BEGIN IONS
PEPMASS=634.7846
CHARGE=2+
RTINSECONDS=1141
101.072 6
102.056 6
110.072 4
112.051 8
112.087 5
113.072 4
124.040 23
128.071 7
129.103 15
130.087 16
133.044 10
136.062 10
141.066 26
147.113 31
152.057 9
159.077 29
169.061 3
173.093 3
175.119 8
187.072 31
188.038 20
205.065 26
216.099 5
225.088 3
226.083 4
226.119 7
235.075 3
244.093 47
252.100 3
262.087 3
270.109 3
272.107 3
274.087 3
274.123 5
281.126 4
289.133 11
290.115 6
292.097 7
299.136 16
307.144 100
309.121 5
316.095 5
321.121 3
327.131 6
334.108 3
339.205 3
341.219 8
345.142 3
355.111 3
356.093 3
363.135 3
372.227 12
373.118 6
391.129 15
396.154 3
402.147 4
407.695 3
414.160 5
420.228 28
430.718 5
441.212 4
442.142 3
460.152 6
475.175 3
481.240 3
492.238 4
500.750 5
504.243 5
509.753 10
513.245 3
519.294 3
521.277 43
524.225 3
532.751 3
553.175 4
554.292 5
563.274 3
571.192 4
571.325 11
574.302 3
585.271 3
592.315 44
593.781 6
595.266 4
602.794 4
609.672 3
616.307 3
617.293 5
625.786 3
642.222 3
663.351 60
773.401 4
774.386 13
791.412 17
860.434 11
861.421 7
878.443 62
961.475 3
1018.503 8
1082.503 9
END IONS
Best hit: GEGM(ox)SQAATIC(cam)K
Conf.: 99%
PTMs: oxidation on M4 and carbamidomethylation on C11; Monoisotopic mass: 1267.5537 Da; Matched intensity: 70%; Backbone bonds with an ion: 10 of 11; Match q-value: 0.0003; From protein: Fumarylacetoacetase (FAH, P16930); Observed mass: 1267.555 Da
Peaks accounted for: immonium Q at 101.072 | immonium E at 102.056 | y1-H2O at 129.103 | y1-NH3 at 130.087 | immonium C(cam) at 133.044 | y1 at 147.113 | a2 at 159.077 | b2-H2O at 169.061 | internal-AT at 173.093 | b2 at 187.072 | internal-GM(ox) at 205.065 | a3 at 216.099 | b3-H2O at 226.083 | internal-M(ox)S at 235.075 | b3 at 244.093 | internal-GM(ox)S-H2O at 274.087 | internal-IC(cam) at 274.123 | y2-H2O at 289.133 | y2-NH3 at 290.115 | internal-GM(ox)S at 292.097 | y2 at 307.144 | internal-EGM(ox)-H2O at 316.095 | b4-CH4SO at 327.131 | internal-EGM(ox) at 334.108 | a4 at 363.135 | b4-H2O at 373.118 | b4 at 391.129 | b5-CH4SO at 414.160 | y3 at 420.228 | y8-H2O++ at 430.718 | b5-H2O at 460.152 | y9++ at 513.245 | y4 at 521.277 | y10-H2O++ at 532.751 | y5-H2O at 574.302 | y5 at 592.315 | p-H2O++ at 625.786 | y6 at 663.351 | y7-H2O at 773.401 | y7-NH3 at 774.386 | y7 at 791.412 | y8-H2O at 860.434 | y8-NH3 at 861.421 | y8 at 878.443 | y9-CH4SO at 961.475 | y10-CH4SO at 1018.503 | y10 at 1082.503

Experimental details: Sample species: Homo sapiens. Urea denaturation and sonication, DTT reduction, iodoacetamide alkylation, LysC/trypsin overnight digestion, C18 StageTip cleanup; label-free LC-MS/MS on Orbitrap instruments. Experimental condition: time: 3 h; method: label-free. Proteins were cut into peptides with trypsin. Fragmentation mode: HCD.